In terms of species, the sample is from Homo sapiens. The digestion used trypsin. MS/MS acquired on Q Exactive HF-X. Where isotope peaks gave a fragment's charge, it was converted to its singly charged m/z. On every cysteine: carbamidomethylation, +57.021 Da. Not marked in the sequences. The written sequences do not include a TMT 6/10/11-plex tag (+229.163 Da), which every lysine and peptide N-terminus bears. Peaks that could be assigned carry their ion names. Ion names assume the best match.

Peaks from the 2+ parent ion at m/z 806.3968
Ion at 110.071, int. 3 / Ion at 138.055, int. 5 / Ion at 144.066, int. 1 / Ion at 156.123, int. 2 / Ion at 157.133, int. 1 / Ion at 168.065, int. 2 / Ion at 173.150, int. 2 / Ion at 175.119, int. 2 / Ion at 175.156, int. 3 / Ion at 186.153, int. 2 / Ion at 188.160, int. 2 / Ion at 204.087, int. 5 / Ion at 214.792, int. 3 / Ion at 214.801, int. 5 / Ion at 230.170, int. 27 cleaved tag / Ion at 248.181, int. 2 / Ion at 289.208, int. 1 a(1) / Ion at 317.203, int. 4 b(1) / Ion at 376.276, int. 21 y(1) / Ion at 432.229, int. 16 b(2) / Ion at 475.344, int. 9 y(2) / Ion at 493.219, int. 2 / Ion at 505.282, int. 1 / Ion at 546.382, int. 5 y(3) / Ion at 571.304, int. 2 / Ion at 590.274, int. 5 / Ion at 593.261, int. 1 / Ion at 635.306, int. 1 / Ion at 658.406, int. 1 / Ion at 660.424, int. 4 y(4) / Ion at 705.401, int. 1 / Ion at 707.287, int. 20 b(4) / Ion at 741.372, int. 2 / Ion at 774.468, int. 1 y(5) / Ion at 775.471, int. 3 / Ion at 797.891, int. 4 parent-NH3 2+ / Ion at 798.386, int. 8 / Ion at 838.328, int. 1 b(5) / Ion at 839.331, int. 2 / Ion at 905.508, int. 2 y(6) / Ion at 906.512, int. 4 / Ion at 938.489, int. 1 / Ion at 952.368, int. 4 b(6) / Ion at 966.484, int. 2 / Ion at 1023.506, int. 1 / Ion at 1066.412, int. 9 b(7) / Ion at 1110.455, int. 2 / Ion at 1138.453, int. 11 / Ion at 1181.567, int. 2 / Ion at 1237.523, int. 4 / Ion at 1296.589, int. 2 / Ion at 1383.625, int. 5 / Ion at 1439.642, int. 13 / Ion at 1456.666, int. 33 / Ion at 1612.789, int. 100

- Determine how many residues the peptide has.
  Peptide length = 10 residues.

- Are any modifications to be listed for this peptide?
  No reportable modification.

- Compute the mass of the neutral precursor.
  First m/z − 1.00728, then × 2: 1610.779 Da.

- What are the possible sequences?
  SDCDMNNAVK, 0.99

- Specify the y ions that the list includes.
  y1, y2, y3, y4, y5 and y6.

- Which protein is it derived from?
  4-trimethylaminobutyraldehyde dehydrogenase (ALDH9A1, P49189), residues 265 to 274.

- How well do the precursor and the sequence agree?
  The mass error is -0.5 ppm, as the calculated m/z is 806.3972.